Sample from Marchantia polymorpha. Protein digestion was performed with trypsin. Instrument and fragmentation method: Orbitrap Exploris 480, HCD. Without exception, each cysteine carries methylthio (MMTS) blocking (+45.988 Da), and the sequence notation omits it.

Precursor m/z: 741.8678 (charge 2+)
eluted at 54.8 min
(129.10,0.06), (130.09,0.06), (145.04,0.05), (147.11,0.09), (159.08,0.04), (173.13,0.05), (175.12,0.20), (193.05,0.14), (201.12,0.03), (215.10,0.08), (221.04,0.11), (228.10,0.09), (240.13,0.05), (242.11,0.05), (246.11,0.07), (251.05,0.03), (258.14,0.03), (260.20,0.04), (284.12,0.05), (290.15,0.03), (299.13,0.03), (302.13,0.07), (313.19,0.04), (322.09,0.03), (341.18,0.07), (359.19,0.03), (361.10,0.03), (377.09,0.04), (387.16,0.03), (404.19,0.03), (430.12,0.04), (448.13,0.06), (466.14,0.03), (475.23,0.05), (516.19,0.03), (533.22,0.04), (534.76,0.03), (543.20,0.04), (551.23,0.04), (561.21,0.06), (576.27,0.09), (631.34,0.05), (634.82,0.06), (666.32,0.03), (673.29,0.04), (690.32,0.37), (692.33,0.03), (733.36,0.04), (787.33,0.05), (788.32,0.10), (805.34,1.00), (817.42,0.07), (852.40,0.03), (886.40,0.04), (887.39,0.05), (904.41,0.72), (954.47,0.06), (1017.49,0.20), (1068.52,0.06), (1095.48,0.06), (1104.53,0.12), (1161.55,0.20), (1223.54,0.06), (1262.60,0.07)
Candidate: VDSINHWNEQIK (99%)
Modifications: none; Formula: C65H99N19O21; Theoretical neutral mass: 1481.7263 Da; Error: -3.5 ppm; Bond coverage: 10 of 11; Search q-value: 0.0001; From protein: Uncharacterized protein (AXG93_537s1040, A0A176WE81); Position in protein: 283-294; Organism: Marchantia polymorpha
Explained peaks: 129.10 [y_1-H2O+], 130.09 [y_1-NH3+], 147.11 [y_1+], 215.10 [b_2+], 260.20 [y_2+], 284.12 [b_3-H2O+], 302.13 [b_3+], 534.76 [y_8++], 631.34 [y_5+], 634.82 [y_10++], 666.32 [b_6+], 692.33 [y_11++], 733.36 [prec-NH3++], 817.42 [y_6+], 852.40 [b_7+], 954.47 [y_7+], 1068.52 [y_8+], 1095.48 [b_9+], 1223.54 [b_10+]